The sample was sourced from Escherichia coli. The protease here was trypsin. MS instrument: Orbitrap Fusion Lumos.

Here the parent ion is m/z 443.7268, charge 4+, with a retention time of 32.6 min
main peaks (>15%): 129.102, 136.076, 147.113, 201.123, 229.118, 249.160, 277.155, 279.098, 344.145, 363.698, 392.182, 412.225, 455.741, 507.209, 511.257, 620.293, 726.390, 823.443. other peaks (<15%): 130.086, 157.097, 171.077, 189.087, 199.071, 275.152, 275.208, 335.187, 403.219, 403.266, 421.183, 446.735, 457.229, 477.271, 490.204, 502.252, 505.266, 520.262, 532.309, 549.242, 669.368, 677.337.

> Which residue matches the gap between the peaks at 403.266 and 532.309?
Measured gap 129.043 versus residue mass 129.043: a match to glutamate (E).

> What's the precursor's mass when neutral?
1770.878 Da. Working: subtract the proton mass 1.00728 from the m/z, then multiply by 4.

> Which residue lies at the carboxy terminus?
Lysine, K.

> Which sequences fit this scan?
#1 LYDLDIESPGHEQKK (99%)

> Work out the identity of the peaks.
147.113 (y1), 275.208 (y2), 403.266 (y3), 532.309 (y4), 669.368 (y5), 335.187 (y5^2), 726.390 (y6), 363.698 (y6^2), 823.443 (y7), 412.225 (y7^2), 275.152 (y7^3), 455.741 (y8^2), 520.262 (y9^2), 277.155 (b2), 392.182 (b3), 505.266 (b4), 620.293 (b5), 129.102 (y1-H2O), 130.086 (y1-NH3), 403.219 (y7-H2O^2), 446.735 (y8-H2O^2), 511.257 (y9-H2O^2), 249.160 (a2), 477.271 (a4), 201.123 (DL-CO internal), 229.118 (DL internal), 279.098 (YD internal), 344.145 (DLD internal), 421.183 (PGHE internal), 457.229 (DLDI internal), 507.209 (YDLD internal), 549.242 (PGHEQ internal), 677.337 (PGHEQK internal), 136.076 (Imm-Y)

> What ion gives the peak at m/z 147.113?
Peak m/z 147.113 -> y1: the last residue (K), charge 1+.